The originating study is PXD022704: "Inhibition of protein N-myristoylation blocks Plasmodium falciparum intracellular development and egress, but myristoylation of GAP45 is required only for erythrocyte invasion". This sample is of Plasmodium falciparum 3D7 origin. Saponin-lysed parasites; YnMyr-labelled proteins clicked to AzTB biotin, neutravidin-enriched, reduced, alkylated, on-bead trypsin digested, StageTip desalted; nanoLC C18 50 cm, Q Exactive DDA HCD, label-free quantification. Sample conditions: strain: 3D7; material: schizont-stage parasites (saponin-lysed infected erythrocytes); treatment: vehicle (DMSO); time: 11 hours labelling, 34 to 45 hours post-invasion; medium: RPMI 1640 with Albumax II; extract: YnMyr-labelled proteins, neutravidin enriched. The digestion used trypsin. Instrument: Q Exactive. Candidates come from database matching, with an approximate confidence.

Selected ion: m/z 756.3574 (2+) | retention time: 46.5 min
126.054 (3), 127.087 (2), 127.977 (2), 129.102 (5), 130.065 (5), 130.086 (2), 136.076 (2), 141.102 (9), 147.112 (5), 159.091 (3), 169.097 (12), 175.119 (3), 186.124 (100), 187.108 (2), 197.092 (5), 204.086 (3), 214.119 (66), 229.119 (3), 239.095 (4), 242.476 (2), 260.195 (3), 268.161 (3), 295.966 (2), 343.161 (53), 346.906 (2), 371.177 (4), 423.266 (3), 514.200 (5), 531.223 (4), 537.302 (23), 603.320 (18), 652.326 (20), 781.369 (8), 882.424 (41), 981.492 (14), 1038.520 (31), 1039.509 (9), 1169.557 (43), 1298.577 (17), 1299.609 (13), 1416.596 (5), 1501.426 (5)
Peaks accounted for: 129.102 y1-H2O, 130.086 y1-NH3, 136.076 Imm-Y, 147.112 y1, 186.124 a2, 197.092 b2-NH3, 214.119 b2, 229.119 int VE, 260.195 y2, 343.161 b3, 423.266 y3, 514.200 b5-NH3, 531.223 b5, 537.302 y4, 652.326 y5, 781.369 y6, 882.424 y7, 981.492 y8, 1038.520 y9, 1169.557 y10, 1298.577 y11
Peptide: NVEMGVTEN[Deamidated]NYIK (prob. 0.95)
Calculated monoisotopic mass: 1510.6974 Da | Error: +1.9 ppm | Share of listed intensity explained: 80% | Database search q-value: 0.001 | Taxon: Plasmodium falciparum | Measured neutral mass: 1510.700 Da | Residues whose order the peaks leave open: N1-V2